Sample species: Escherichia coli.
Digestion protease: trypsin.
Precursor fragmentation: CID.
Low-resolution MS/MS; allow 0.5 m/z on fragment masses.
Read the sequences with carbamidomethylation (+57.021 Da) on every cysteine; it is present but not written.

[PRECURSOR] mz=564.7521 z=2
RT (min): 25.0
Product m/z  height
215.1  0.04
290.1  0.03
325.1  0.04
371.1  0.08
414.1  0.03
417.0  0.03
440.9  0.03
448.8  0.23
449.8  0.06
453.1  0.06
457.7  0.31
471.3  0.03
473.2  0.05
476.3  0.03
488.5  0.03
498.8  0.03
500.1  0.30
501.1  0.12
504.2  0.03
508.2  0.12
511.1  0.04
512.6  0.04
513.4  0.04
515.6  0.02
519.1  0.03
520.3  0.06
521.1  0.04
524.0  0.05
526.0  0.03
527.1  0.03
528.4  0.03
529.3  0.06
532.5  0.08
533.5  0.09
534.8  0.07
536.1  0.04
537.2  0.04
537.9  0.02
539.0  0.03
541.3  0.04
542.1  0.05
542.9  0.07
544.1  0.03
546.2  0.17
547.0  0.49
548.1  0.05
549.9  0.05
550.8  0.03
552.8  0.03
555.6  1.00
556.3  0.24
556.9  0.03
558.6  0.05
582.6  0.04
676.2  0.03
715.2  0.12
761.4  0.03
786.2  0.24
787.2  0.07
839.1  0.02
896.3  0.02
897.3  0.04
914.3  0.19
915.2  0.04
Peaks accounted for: 290.1 = y2; 453.1 = y3; 715.2 = y5; 786.2 = y6; 914.3 = y7; 457.7 = y7^2; 508.2 = y8^2; 215.1 = b2; 414.1 = b4; 676.2 = b6; 839.1 = b7; 896.3 = y7-18; 897.3 = y7-17; 448.8 = y7-18^2; 325.1 = b3-18; 555.6 = parent-18^2; 787.2 = y6 iso1; 915.2 = y7 iso1
Possible sequences: {"LTQAM(ox)DYDR": "99%"}
Formula: C46H73N13O18S
Explained intensity: 46%
Protein's organism: Escherichia coli
Neutral mass: 1127.490 Da
Cleavage: one end was not made by the enzyme